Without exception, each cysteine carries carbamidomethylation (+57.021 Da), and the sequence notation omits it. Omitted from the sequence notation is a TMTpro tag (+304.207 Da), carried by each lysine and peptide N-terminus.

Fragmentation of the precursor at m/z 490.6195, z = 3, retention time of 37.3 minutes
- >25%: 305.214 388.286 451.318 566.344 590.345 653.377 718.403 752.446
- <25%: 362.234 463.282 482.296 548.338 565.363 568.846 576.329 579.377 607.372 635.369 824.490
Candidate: GEVQVSDK
Probability correct: 99%
PTMs: only the fixed ones
Formula: C51[13C]14H110N12[15N]4O21
Intensity explained: 81%
Backbone bonds with an ion: 6 of 7
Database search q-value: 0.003
From protein: Ribosome maturation protein SBDS (SBDS, Q9Y3A5)
Residues: 91-98
Taxon: Homo sapiens
Precursor neutral mass: 1468.837 Da
Residues whose order the peaks leave open: E2-V3
Fragment assignments:
m/z 451.318: y1
m/z 566.344: y2
m/z 653.377: y3
m/z 752.446: y4
m/z 362.234: b1
m/z 590.345: b3
m/z 718.403: b4
m/z 548.338: y2-H2O
m/z 635.369: y3-H2O
m/z 463.282: a2
m/z 305.214: tag ion

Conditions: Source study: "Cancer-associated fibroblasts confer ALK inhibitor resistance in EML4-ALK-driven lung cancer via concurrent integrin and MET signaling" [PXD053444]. Source organism: Homo sapiens. Conditions of this sample: run type: fraction series; extract: whole proteome (no phospho-enrichment); tmt channels: vehicle (DMSO) or ALK inhibitor (AL1), monoculture or coculture with fibroblasts, 4 replicates each; fraction: 10. Proteins were subjected to digestion with trypsin. The mass spectrometer was Q Exactive.